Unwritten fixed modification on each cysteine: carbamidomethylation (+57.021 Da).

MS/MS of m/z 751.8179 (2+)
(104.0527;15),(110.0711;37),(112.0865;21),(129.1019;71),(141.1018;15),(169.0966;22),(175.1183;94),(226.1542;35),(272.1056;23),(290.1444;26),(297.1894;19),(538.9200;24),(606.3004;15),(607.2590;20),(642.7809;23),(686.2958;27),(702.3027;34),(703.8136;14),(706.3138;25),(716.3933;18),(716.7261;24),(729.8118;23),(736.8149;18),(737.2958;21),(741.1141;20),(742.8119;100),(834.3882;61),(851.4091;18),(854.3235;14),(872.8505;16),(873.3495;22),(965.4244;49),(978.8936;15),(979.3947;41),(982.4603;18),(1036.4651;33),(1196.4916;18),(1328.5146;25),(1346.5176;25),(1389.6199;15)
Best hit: unidentified
Observed mass: 1501.621 Da

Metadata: The sample material stems from Mus musculus. Recorded for this sample: strain: E14TG2a embryonic stem cells; material: nuclear extract; genotype: control (no tagged E2F6); treatment: anti-HA immunoprecipitation. Instrument for these spectra: Q Exactive Plus.